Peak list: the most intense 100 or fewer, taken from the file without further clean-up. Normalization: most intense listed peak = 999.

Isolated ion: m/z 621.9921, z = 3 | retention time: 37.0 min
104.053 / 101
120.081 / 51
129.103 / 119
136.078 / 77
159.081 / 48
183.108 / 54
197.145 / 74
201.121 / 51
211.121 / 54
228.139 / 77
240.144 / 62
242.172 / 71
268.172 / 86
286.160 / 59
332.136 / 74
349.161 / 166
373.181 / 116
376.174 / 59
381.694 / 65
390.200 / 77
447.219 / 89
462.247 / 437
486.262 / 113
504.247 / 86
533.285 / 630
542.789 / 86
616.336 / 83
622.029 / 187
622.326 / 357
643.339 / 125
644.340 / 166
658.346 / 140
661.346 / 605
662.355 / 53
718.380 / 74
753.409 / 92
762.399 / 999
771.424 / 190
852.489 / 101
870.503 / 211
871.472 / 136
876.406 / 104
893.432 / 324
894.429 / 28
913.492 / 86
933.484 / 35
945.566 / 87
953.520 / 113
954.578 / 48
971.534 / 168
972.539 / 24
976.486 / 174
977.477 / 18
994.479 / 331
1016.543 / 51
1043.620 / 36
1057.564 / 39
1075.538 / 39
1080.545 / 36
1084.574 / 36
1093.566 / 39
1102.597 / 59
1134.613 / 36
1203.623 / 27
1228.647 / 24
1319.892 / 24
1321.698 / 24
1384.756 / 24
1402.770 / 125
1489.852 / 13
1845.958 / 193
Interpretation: DEKLATLVTMTQALC[+71.0371]R
Certainty: 99%
Modified residues: propionamide on C15
Error: -2.6 ppm
Share of listed intensity explained: 65%
Bond coverage: 10 of 15
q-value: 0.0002
Observed mass: 1862.954 Da
Order taken from the database: D1-L4, A5-T6, C15-R16
Peak annotations: [(762.399, "y_6+"), (533.285, "y_4+"), (661.346, "y_5+"), (462.247, "y_3+"), (994.479, "y_8+"), (893.432, "y_7+"), (870.503, "b_8+"), (771.424, "b_7+"), (976.486, "y_8-H2O+"), (971.534, "b_9+"), (349.161, "y_2+"), (658.346, "b_6+"), (373.181, "y_6-NH3++"), (486.262, "b_4+"), (953.520, "b_9-H2O+"), (876.406, "y_7-NH3+"), (104.053, "imm M"), (852.489, "b_8-H2O+"), (753.409, "b_7-H2O+"), (447.219, "y_7++"), (542.789, "b_10-H2O++"), (332.136, "y_2-NH3+"), (381.694, "y_6++"), (1102.597, "b_10+"), (662.355, "y_5+ isotope"), (1075.538, "y_9-H2O+"), (1093.566, "y_9+"), (1084.574, "b_10-H2O+"), (894.429, "y_7+ isotope"), (1203.623, "b_11+"), (972.539, "b_9+ isotope")]

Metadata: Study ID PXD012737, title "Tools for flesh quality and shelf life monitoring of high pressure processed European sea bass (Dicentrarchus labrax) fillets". The material is from Dicentrarchus labrax. Recorded for this sample: run type: pooled QC. The peptides result from digestion with trypsin. Data acquired on TripleTOF 5600.